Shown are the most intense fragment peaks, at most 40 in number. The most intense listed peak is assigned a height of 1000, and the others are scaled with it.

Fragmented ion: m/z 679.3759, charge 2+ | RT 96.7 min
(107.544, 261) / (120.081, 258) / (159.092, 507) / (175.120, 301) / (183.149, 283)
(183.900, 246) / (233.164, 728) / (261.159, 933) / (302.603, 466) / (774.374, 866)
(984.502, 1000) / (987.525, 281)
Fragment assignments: {"y1+": 175.120, "y8+": 774.374, "y10+": 984.502, "b2+": 261.159, "a2+": 233.164, "immonium F": 120.081}
What it could be:
#1 LFLPIGGDAGLER - highly likely, 90%
Chemical formula: C62H100N16O18 | Cleavages seen: 4 of 12 | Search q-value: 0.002 | Measured neutral mass: 1356.737 Da | Residues the ladder does not order: L1-F2, P4-I5, G6-E12

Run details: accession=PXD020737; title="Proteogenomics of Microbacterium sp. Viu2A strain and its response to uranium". Origin (species): Microbacterium sp. Shotgun proteomics of the bacterium Microbacterium sp. Viu2A exposed to 10 µM uranyl nitrate versus an unexposed control. Cells were sampled 30 min, 4 h and 24 h after exposure, and proteins were identified against a database derived from the strain's complete genome. Proteins separated briefly by SDS-PAGE, excised as polyacrylamide bands, trypsin-digested; peptides analysed by nanoLC-MS/MS on a Q Exactive HF with a 180-min gradient. Conditions of this sample: strain: Viu2A. Digestion protease: trypsin. The spectra were recorded on Q Exactive HF.